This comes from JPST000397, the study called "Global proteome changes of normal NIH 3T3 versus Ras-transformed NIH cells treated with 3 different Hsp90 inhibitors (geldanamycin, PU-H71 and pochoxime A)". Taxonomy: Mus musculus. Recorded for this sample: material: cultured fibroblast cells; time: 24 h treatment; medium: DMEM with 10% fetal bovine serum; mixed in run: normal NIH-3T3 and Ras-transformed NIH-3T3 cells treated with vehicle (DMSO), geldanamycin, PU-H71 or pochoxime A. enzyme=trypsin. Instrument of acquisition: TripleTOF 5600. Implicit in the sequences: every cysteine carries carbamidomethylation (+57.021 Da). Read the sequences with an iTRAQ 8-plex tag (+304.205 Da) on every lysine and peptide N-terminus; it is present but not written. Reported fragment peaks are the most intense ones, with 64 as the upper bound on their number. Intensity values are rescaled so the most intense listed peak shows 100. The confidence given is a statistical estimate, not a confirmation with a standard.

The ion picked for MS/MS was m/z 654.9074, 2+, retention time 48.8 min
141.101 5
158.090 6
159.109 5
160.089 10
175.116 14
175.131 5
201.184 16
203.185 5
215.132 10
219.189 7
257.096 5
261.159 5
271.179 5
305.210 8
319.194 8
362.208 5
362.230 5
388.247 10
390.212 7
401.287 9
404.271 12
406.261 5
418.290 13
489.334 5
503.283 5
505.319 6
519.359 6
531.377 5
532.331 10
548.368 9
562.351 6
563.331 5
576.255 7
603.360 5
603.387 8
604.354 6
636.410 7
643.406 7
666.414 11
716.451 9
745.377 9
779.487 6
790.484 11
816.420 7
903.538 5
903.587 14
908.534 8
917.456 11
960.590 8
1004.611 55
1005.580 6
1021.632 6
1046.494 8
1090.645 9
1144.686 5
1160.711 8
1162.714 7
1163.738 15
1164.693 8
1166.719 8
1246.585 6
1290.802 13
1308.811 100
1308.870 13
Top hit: TLFLELIR
Chance of being right: 85%
Modifications: only the fixed ones | Formula: C55[13C]7H105N14[15N]O15 | Precursor mass error: -9.0 ppm | Share of listed intensity explained: 29% | Bond coverage: 7 of 7 | Protein match: Target of EGR1 protein 1 (Toe1, Q9D2E2) | Position in protein: 175-182 | Protein's organism: Mus musculus | Observed mass: 1307.800 Da
Ion assignments:
y1-NH3: 158.090
y1: 175.116
y2-NH3: 271.179
y3: 401.287
b1: 406.261
y5: 643.406
b3: 666.414
b4: 779.487
y6: 790.484
b5: 908.534
b6: 1021.632
p: 1308.811